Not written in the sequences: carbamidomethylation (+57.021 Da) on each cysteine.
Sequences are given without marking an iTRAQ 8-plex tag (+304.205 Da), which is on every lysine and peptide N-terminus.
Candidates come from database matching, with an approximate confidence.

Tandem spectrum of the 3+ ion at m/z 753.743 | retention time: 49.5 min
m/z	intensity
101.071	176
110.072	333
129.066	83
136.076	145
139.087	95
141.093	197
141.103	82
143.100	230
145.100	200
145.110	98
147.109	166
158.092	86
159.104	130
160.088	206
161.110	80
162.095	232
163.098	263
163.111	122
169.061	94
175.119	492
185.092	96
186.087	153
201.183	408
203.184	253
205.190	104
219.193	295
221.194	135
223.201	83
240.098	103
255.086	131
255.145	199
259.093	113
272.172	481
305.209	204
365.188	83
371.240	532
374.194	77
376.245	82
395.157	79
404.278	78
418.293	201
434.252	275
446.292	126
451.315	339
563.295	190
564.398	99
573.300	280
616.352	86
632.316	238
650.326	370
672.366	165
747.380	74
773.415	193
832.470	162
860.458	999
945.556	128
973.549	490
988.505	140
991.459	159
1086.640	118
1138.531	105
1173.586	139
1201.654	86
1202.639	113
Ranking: {"EESPLLIGQQSTVSDVPR": "confident, 99%"}
Molecular formula: C90[13C]7H163N26[15N]O34
Intensity explained: 49%
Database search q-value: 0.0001
Precursor neutral mass: 2258.207 Da
Peak identities:
101.071	176	imm(Q)
110.072	333	?
129.066	83	?
136.076	145	?
139.087	95	?
141.093	197	?
141.103	82	?
143.100	230	?
145.100	200	?
145.110	98	?
147.109	166	?
158.092	86	y1-17
159.104	130	?
160.088	206	?
161.110	80	?
162.095	232	?
163.098	263	?
163.111	122	?
169.061	94	?
175.119	492	y1
185.092	96	int SP
186.087	153	int GQ
201.183	408	?
203.184	253	?
205.190	104	?
219.193	295	?
221.194	135	?
223.201	83	?
240.098	103	?
255.086	131	?
255.145	199	y2-17
259.093	113	?
272.172	481	y2
305.209	204	?
365.188	83	?
371.240	532	y3
374.194	77	?
376.245	82	?
395.157	79	?
404.278	78	?
418.293	201	?
434.252	275	b1
446.292	126	?
451.315	339	?
563.295	190	b2
564.398	99	?
573.300	280	y5
616.352	86	?
632.316	238	b3-18
650.326	370	b3
672.366	165	y6
747.380	74	b4
773.415	193	y7
832.470	162	a5
860.458	999	b5
945.556	128	a6
973.549	490	b6
988.505	140	y9
991.459	159	?
1086.640	118	b7
1138.531	105	?
1173.586	139	y11
1201.654	86	?
1202.639	113	?

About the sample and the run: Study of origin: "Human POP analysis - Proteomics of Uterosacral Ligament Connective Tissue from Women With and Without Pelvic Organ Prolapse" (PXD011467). Species of origin: Homo sapiens. The sample: material: uterosacral ligament connective tissue. Cleaved with trypsin. Mass spectrometer used: Q Exactive.